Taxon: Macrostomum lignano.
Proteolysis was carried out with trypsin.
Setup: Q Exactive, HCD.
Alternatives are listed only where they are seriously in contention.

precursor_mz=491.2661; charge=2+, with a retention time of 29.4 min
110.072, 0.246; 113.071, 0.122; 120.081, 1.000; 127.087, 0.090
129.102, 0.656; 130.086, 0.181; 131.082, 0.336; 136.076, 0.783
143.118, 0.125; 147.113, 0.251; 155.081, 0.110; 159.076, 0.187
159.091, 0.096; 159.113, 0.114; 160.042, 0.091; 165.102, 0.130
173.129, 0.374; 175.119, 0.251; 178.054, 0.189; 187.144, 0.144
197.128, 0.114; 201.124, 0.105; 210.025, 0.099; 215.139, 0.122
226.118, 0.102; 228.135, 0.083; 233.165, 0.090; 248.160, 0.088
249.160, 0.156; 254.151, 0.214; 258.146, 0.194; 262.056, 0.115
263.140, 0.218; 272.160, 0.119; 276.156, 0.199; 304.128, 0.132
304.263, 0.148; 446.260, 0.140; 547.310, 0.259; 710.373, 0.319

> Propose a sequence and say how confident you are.
ASLYTGLEK
Estimated confidence: confident

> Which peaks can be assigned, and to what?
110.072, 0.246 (?); 113.071, 0.122 (?); 120.081, 1.000 (?); 127.087, 0.090 (?)
129.102, 0.656 (y1-H2O); 130.086, 0.181 (y1-NH3); 131.082, 0.336 (a2); 136.076, 0.783 (Y immonium)
143.118, 0.125 (?); 147.113, 0.251 (y1); 155.081, 0.110 (?); 159.076, 0.187 (b2)
159.091, 0.096 (?); 159.113, 0.114 (?); 160.042, 0.091 (?); 165.102, 0.130 (?)
173.129, 0.374 (?); 175.119, 0.251 (?); 178.054, 0.189 (?); 187.144, 0.144 (?)
197.128, 0.114 (?); 201.124, 0.105 (?); 210.025, 0.099 (?); 215.139, 0.122 (?)
226.118, 0.102 (?); 228.135, 0.083 (?); 233.165, 0.090 (?); 248.160, 0.088 (?)
249.160, 0.156 (?); 254.151, 0.214 (b3-H2O); 258.146, 0.194 (y2-H2O); 262.056, 0.115 (?)
263.140, 0.218 (?); 272.160, 0.119 (b3); 276.156, 0.199 (y2); 304.128, 0.132 (?)
304.263, 0.148 (?); 446.260, 0.140 (y4); 547.310, 0.259 (y5); 710.373, 0.319 (y6)